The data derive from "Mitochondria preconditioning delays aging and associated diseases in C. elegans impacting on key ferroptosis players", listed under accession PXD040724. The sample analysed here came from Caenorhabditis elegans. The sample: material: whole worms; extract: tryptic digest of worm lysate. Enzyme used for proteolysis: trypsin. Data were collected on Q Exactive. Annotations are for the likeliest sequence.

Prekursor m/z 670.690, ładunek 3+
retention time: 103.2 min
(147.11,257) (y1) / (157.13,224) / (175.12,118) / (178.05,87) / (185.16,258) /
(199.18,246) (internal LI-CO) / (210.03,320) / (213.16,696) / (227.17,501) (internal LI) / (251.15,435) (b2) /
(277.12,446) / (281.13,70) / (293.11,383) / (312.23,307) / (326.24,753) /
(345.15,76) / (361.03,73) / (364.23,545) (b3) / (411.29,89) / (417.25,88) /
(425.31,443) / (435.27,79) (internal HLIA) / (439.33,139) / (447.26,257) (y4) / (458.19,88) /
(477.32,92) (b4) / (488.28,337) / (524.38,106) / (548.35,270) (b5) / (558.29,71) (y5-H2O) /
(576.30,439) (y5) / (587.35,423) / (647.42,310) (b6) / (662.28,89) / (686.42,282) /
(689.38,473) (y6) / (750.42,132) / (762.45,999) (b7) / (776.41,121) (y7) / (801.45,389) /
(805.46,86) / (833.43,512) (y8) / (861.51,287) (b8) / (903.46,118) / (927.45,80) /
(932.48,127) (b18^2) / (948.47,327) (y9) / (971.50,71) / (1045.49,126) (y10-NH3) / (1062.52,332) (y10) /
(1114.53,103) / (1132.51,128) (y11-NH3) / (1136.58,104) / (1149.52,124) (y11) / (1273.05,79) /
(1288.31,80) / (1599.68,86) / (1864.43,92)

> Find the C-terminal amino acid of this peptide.
Lysine (K).

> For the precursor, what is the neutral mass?
2009.048 Da, i.e. (m/z − 1.00728) × 3.

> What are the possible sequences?
- LHLIAVDVSNDGSLENSVK - confident
Probable co-eluting peptide: TC[Carbamidomethyl]HKFPTGFMDVVAIER [z=3] - y1 175.12, y3 417.25, y4 488.28, y5 587.35, y6 686.42, y7 801.45, y10 1136.58